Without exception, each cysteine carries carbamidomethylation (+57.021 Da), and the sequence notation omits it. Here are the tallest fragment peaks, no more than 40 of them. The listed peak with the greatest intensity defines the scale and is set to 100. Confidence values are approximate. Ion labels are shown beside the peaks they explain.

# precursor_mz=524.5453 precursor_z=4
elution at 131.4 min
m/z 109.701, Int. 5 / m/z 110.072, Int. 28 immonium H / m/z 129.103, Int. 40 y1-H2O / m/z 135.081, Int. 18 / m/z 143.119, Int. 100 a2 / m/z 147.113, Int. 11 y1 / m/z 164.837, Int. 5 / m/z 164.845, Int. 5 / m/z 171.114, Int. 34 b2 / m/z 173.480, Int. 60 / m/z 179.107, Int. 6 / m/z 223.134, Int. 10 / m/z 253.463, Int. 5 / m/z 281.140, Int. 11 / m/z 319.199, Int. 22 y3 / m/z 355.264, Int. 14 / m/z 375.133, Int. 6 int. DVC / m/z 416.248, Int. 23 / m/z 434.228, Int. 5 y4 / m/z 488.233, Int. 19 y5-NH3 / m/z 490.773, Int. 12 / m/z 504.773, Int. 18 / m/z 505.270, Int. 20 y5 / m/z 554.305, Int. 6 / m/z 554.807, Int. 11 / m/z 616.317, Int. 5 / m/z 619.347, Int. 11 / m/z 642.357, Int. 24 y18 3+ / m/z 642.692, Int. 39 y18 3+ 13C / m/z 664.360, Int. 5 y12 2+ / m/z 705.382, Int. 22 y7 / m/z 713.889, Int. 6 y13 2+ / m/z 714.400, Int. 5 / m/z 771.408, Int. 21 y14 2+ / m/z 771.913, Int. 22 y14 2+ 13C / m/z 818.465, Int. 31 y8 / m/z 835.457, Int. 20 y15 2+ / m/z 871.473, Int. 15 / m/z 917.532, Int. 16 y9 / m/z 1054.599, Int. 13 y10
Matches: {"AVAALKDVCIHVISLADTAK": "confident"}
PTMs: only the fixed ones | Molecular formula: C92H159N25O28S | Error: +0.7 ppm | Explained intensity: 67% | Bonds covered: 13 of 19 | Organism: Nitratidesulfovibrio vulgaris | Measured neutral mass: 2094.152 Da | Stretches of unproven order: A1-V2, A3-L5, C9-I10, S14-L15, T18-A19

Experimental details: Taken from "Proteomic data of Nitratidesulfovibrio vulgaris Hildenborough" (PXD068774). Taxonomy: Nitratidesulfovibrio vulgaris str. Hildenborough. Recorded for this sample: strain: Hildenborough DSM 644; material: whole cell pellet; treatment: no sulfamethoxazole; dose: 0 µM; medium: hydrogen, acetate, sulfate; time: day 31, late stationary phase; extract: tryptic digest of crude extract. Proteolysis: trypsin. Fragmentation was carried out by HCD, with Orbitrap Fusion as the instrument.